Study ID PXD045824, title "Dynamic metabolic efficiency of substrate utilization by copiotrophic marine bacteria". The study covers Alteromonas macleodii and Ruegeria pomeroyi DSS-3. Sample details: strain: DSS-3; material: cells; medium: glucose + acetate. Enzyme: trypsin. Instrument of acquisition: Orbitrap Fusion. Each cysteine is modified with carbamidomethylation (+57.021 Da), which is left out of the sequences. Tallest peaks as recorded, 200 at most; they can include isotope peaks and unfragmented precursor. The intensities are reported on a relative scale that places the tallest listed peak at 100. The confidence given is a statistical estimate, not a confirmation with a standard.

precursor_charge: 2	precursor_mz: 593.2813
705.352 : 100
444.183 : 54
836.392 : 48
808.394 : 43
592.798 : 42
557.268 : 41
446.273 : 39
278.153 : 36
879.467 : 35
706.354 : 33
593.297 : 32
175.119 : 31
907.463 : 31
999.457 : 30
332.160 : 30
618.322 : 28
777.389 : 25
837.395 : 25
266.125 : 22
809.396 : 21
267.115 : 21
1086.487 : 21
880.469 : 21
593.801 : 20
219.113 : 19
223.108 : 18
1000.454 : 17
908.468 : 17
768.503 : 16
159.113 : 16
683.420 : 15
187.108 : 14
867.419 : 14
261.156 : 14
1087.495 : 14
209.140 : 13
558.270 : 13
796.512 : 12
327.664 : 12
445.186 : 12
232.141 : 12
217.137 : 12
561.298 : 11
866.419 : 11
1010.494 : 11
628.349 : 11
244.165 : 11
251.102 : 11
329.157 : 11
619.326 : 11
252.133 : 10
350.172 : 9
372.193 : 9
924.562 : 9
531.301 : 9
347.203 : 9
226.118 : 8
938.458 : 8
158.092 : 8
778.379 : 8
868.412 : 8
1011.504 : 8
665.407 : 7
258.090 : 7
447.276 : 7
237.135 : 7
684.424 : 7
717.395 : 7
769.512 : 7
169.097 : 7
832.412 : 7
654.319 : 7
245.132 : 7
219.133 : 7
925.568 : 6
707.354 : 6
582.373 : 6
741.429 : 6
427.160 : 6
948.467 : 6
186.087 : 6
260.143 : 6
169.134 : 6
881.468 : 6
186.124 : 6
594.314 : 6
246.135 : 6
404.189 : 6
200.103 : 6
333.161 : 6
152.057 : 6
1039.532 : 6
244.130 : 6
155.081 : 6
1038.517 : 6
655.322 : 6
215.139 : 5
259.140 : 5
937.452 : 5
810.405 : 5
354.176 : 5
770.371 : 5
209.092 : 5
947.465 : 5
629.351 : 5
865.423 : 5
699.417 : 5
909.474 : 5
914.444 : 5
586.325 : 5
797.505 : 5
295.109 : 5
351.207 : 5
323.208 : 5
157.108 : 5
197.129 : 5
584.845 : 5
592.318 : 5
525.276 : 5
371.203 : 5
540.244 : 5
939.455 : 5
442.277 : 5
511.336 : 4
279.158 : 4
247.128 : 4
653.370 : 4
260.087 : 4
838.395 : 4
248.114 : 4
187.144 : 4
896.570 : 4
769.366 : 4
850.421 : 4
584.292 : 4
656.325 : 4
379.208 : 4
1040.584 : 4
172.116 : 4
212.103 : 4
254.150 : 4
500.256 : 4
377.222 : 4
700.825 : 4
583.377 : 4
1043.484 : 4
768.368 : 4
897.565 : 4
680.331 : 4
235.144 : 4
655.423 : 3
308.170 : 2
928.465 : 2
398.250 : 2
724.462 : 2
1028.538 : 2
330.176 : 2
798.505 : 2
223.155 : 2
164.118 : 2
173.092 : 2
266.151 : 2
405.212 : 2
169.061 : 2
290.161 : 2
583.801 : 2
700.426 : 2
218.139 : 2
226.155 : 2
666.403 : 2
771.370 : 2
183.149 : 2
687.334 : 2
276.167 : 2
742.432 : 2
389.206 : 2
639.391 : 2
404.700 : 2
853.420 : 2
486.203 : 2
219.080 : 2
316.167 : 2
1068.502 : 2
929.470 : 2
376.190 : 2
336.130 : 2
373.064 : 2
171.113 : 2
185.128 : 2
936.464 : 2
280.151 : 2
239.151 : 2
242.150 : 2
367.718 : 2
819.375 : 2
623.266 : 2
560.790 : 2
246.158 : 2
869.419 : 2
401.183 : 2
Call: VSYMSGDVATR
ID confidence: confident
Mods: none
Calculated monoisotopic mass: 1184.5496 Da
Intensity explained: 29%
Backbone bonds with an ion: 10 of 10
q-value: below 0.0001
Order taken from the database: none
Assignments:
ion	m/z
y1	175.119
y2	276.167
y3	347.203
y4	446.273
y5	561.298
y6	618.322
y7	705.352
y8	836.392
y9	999.457
y10	1086.487
b2	187.108
b3	350.172
y1-18	157.108
y1-17	158.092
y2-17	259.140
y3-17	330.176
b2-18	169.097
b3-18	332.160
a2	159.113
internal-SGD	260.087
b3-18 13C	333.161
y4 13C	447.276
y6 13C	619.326
y7 13C	706.354
y7 13C2	707.354
y8 13C	837.395
y8 13C2	838.395
y9 13C	1000.454
y10 13C	1087.495
Probably co-isolated: RGDDLPPGVMK (2+), giving y2 278.153, b3 329.157, y3 377.222, b4 444.183, b5 557.268, y6 628.349, b6 654.319, y7 741.429, b8 808.394, b9 907.463